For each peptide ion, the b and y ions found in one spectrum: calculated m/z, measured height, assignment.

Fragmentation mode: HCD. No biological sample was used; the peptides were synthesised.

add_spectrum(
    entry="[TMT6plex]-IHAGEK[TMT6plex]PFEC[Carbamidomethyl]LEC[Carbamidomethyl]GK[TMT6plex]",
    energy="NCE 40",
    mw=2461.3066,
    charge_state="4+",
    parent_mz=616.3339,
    data={
    240.660: (19, "b2^2+"),
    276.179: (6, "b3^2+"),
    297.168: (7, "y3^2+"),
    304.690: (11, "b4^2+"),
    343.254: (29, "b1"),
    365.562: (36, "b6^3+"),
    369.211: (13, "b5^2+"),
    376.276: (26, "y1"),
    397.913: (11, "b7^3+"),
    433.297: (74, "y2"),
    446.936: (9, "b8^3+"),
    480.313: (26, "b2"),
    489.950: (13, "b9^3+"),
    543.294: (4, "b10^3+"),
    547.840: (100, "b6^2+"),
    551.350: (8, "b3"),
    593.328: (79, "y3"),
    596.366: (4, "b7^2+"),
    608.372: (5, "b4"),
    669.900: (12, "b8^2+"),
    722.370: (36, "y4"),
    734.422: (34, "b9^2+"),
    737.414: (13, "b5"),
    814.437: (12, "b10^2+"),
    835.455: (7, "y5"),
    863.457: (3, "y10^2+"),
    870.979: (2, "b11^2+"),
    935.500: (2, "b12^2+"),
    995.485: (2, "y6"),
    1094.672: (2, "b6")
}
)

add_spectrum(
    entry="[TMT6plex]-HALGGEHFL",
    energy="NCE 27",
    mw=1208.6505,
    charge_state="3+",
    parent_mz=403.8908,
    data={
    132.102: (5, "y1"),
    184.118: (18, "b1^2+"),
    219.637: (18, "b2^2+"),
    276.179: (8, "b3^2+"),
    279.170: (17, "y2"),
    304.690: (7, "b4^2+"),
    330.161: (2, "y6^2+"),
    333.200: (5, "b5^2+"),
    367.229: (81, "b1"),
    386.703: (3, "y7^2+"),
    397.722: (24, "b6^2+"),
    416.229: (13, "y3"),
    438.266: (100, "b2"),
    466.251: (51, "b7^2+"),
    539.785: (3, "b8^2+"),
    551.350: (6, "b3"),
    602.293: (7, "y5"),
    608.372: (3, "b4"),
    659.315: (60, "y6"),
    665.393: (6, "b5"),
    772.399: (9, "y7"),
    794.436: (43, "b6"),
    843.436: (1, "y8")
}
)

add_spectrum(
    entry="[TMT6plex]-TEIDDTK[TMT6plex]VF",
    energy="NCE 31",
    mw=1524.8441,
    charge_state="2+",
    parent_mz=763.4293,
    data={
    331.218: (16, "b1"),
    460.260: (31, "b2"),
    573.345: (16, "b3"),
    622.413: (10, "y3"),
    631.356: (74, "b7^2+"),
    680.890: (100, "b8^2+"),
    688.371: (56, "b4"),
    723.460: (78, "y4"),
    803.398: (90, "b5"),
    838.487: (50, "y5"),
    904.446: (10, "b6"),
    953.514: (30, "y6"),
    1066.598: (28, "y7"),
    1195.641: (26, "y8")
}
)

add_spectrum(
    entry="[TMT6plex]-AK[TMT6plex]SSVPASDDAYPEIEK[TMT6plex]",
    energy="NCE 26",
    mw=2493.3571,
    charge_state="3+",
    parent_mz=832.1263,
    data={
    376.276: (7, "y1"),
    416.768: (3, "b4^2+"),
    422.753: (37, "y5^2+"),
    466.302: (20, "b5^2+"),
    504.284: (9, "y6^2+"),
    505.318: (11, "y2"),
    550.347: (6, "b7^2+"),
    593.863: (4, "b8^2+"),
    618.402: (10, "y3"),
    651.377: (14, "b9^2+"),
    708.890: (32, "b10^2+"),
    744.409: (65, "b11^2+"),
    747.445: (6, "y4"),
    782.391: (7, "y12^2+"),
    825.941: (100, "b12^2+"),
    844.498: (91, "y5"),
    874.467: (2, "b13^2+"),
    931.598: (12, "b5"),
    938.988: (5, "b14^2+"),
    995.530: (3, "b15^2+"),
    1007.561: (7, "y6"),
    1060.052: (2, "b16^2+"),
    1078.598: (6, "y7"),
    1099.688: (1, "b7"),
    1193.625: (4, "y8"),
    1308.652: (1, "y9"),
    1395.684: (1, "y10"),
    1416.773: (2, "b10"),
    1487.811: (4, "b11"),
    1563.774: (4, "y12"),
    1650.874: (9, "b12")
}
)